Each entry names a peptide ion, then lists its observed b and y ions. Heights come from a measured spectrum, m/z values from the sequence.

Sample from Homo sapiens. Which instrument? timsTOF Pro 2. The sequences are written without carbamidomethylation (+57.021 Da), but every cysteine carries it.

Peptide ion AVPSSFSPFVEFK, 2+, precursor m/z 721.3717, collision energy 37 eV
1271.631;29 (y11)
1174.578;35 (y10)
1087.546;28 (y9)
853.445;27 (y7)
766.413;100 (y6)
676.330;76 (b7)
669.361;13 (y5)
589.298;17 (b6)
522.292;53 (y4)
423.224;35 (y3)
294.181;57 (y2)

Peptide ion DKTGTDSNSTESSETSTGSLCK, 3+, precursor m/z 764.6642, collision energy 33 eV
1310.534;24 (b13)
1136.470;64 (b11)
1069.483;71 (y10)
906.380;54 (b9)
853.408;55 (y8)
819.348;27 (b8)
770.816;72 (b15 2+)
752.361;51 (y7)
720.292;99 (b14 2+)
705.305;48 (b7)
665.329;37 (y6)
618.273;53 (b6)
612.255;100 (b12 2+)
564.281;58 (y5)
507.260;35 (y4)
503.246;69 (b5)
402.198;58 (b4)

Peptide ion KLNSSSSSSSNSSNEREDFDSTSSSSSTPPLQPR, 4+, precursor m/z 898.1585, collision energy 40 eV
1304.547;67 (b25 2+)
1079.960;14 (b20 2+)
1069.564;85 (y10)
948.912;100 (b18 2+)
895.500;56 (y8)
808.468;59 (y7)
707.420;69 (y6)
610.367;52 (y5)
540.252;82 (b11 2+)
513.314;33 (y4)
443.261;93 (b4)
354.214;67 (y6 2+)

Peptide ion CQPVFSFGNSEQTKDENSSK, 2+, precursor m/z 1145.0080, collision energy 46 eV
1366.608;52 (y12)
908.432;66 (y8)
807.384;15 (y7)
679.289;57 (y6)
485.218;100 (b4)

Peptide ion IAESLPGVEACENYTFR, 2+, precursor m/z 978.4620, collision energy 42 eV
1442.637;49 (y12)
1189.494;42 (y9)
1060.452;56 (y8)
896.472;33 (b9)
767.430;58 (b8)
700.341;48 (y5)
668.361;50 (b7)
586.298;70 (y4)
514.287;100 (b5)
423.235;62 (y3)
401.203;44 (b4)

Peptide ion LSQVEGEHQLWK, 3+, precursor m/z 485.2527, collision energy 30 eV
1125.569;41 (y9)
897.458;84 (y7)
880.416;82 (b8)
711.394;48 (y5)
670.833;66 (y11 2+)
627.317;75 (y10 2+)
574.335;75 (y4)
513.754;100 (y8 2+)
504.741;59 (b9 2+)
446.276;71 (y3)
333.192;55 (y2)

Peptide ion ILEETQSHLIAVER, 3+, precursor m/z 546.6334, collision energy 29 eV
1153.632;7 (y10)
1052.585;10 (y9)
938.458;13 (b8)
924.526;22 (y8)
837.494;16 (y7)
762.904;49 (y13 2+)
732.391;10 (b13 2+)
706.362;100 (y12 2+)
700.435;26 (y6)
641.841;24 (y11 2+)
587.351;22 (y5)
577.320;17 (y10 2+)
526.275;22 (b9 2+)
485.261;24 (b4)
474.267;26 (y4)
462.767;24 (y8 2+)
403.230;18 (y3)
227.175;22 (b2)

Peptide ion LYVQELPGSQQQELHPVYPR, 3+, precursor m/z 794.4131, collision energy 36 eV
1138.600;79 (y9)
1053.042;63 (y18 2+)
1003.508;69 (y17 2+)
818.416;100 (y14 2+)
741.378;30 (y12 2+)
633.833;92 (y10 2+)
633.324;51 (b5)
631.356;63 (y5)